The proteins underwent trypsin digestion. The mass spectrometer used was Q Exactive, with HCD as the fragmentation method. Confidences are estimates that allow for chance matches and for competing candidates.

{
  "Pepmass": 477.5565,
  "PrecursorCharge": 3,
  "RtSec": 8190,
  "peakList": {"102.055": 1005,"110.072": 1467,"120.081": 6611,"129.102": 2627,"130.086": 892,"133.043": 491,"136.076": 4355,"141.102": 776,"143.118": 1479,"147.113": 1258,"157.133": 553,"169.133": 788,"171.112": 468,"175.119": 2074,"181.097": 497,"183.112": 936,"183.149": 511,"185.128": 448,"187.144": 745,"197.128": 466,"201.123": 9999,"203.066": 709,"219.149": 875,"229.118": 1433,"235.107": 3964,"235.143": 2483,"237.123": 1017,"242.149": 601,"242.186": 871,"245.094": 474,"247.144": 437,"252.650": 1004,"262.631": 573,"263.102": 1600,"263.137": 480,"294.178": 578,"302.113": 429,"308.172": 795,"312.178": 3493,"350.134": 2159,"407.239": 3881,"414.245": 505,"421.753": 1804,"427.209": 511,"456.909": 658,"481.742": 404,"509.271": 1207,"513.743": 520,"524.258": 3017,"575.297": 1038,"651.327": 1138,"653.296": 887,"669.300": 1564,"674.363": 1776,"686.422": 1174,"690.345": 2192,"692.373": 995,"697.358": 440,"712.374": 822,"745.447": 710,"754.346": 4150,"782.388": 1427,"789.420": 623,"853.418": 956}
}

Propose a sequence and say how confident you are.
DLSDFVTEPDHR
Certainty: very strong

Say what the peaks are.
| m/z | ion |
|---|---|
| 102.055 | imm E |
| 110.072 | imm H |
| 120.081 | imm F |
| 175.119 | y1 |
| 201.123 | a2 |
| 229.118 | b2 |
| 262.631 | y4(2+) |
| 312.178 | y2 |
| 350.134 | SDF internal |
| 427.209 | y3 |
| 524.258 | y4 |
| 653.296 | y5 |
| 754.346 | y6 |
| 853.418 | y7 |
Probably co-isolated: HGLVPM[Oxidation]LC[Carbamidomethyl]GSAFK, 3+, precursor 478.24. Ions: y1 147.113, y2 294.178, b3 308.172, b4 407.239, y5 509.271, b6 651.327, y6 669.300, y7 782.388